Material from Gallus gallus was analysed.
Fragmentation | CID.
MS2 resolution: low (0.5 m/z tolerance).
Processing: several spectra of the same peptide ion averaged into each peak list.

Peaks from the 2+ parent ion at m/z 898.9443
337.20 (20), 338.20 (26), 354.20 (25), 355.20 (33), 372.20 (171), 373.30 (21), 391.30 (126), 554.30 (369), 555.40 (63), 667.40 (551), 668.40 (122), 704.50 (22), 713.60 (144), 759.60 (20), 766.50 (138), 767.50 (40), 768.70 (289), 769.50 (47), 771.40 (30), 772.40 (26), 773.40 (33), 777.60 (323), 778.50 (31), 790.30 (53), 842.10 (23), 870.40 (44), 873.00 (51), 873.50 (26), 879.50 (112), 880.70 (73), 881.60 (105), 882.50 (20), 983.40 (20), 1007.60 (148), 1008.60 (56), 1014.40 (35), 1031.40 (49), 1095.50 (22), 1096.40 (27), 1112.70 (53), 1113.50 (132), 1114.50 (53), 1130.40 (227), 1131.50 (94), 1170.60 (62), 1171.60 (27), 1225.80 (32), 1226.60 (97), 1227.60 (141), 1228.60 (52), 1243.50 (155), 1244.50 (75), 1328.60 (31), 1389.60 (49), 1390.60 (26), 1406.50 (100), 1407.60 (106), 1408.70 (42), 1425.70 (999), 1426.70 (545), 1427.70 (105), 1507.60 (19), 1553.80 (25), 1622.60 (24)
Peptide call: NEQPTGYQLVLYTDR (0.99)
Modifications: none | Theoretical neutral mass: 1795.8741 Da | Matched intensity: 89% | Protein match: Vitellogenin-3 (Fragments) (VTG3, Q91025) | Stretches of unproven order: none
Annotation:
337.20 20 none
338.20 26 none
354.20 25 b_3-H2O+
355.20 33 b_3-NH3+
372.20 171 b_3+
373.30 21 none
391.30 126 y_3+
554.30 369 y_4+
555.40 63 y_4+ M+1
667.40 551 y_5+
668.40 122 y_5+ M+1
704.50 22 none
713.60 144 y_12++
759.60 20 none
766.50 138 y_6+
767.50 40 y_6+ M+1
768.70 289 y_13-H2O++
769.50 47 none
771.40 30 none
772.40 26 none
773.40 33 b_7-NH3+
777.60 323 y_13++
778.50 31 none
790.30 53 b_7+
842.10 23 y_14++
870.40 44 none
873.00 51 none
873.50 26 none
879.50 112 y_7+
880.70 73 none
881.60 105 none
882.50 20 none
983.40 20 none
1007.60 148 y_8+
1008.60 56 y_8+ M+1
1014.40 35 b_9-NH3+
1031.40 49 b_9+
1095.50 22 none
1096.40 27 none
1112.70 53 b_10-H2O+
1113.50 132 b_10-NH3+
1114.50 53 b_10-NH3+ M+1
1130.40 227 b_10+
1131.50 94 b_10+ M+1
1170.60 62 y_9+
1171.60 27 y_9+ M+1
1225.80 32 b_11-H2O+
1226.60 97 b_11-NH3+
1227.60 141 y_10+
1228.60 52 y_10+ M+1
1243.50 155 b_11+
1244.50 75 b_11+ M+1
1328.60 31 y_11+
1389.60 49 b_12-NH3+
1390.60 26 b_12-NH3+ M+1
1406.50 100 b_12+
1407.60 106 y_12-H2O+
1408.70 42 none
1425.70 999 y_12+
1426.70 545 y_12+ M+1
1427.70 105 none
1507.60 19 b_13+
1553.80 25 y_13+
1622.60 24 b_14+